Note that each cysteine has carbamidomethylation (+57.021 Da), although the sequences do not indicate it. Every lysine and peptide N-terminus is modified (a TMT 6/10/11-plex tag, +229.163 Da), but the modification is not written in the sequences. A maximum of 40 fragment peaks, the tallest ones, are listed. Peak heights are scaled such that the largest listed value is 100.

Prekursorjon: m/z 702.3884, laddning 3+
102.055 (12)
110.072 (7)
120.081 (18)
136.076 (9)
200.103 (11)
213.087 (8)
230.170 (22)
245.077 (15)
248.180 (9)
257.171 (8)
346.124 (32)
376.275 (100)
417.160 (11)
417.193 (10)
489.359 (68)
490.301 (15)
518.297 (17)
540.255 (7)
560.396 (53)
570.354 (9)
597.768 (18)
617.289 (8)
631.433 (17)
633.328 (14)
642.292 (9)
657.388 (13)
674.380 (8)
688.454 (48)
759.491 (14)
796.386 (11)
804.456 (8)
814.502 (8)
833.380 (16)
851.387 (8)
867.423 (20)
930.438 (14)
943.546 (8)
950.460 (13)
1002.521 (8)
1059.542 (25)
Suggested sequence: ALTWLETQEFSGHK, 0.99
PTMs: only the fixed ones
Molecular formula: C91[13C]8H151N21[15N]2O27
Precursor error: +3.6 ppm
Explained intensity: 29%
Residues whose order the peaks leave open: A1-L5, T7-E9
Matched peaks: 376.275 is y1 | 230.170 is intact tag | 120.081 is immonium F | 657.388 is y4 | 102.055 is immonium E | 570.354 is y3 | 814.502 is b5 | 943.546 is b6 | 257.171 is y2(2+) | 804.456 is y5 | 110.072 is immonium H

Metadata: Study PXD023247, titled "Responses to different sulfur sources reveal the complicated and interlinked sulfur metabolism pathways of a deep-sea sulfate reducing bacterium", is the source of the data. The sample under study is from Oceanidesulfovibrio marinus. The sample was digested using trypsin. Fragment spectra were generated by HCD and measured on Q Exactive Plus.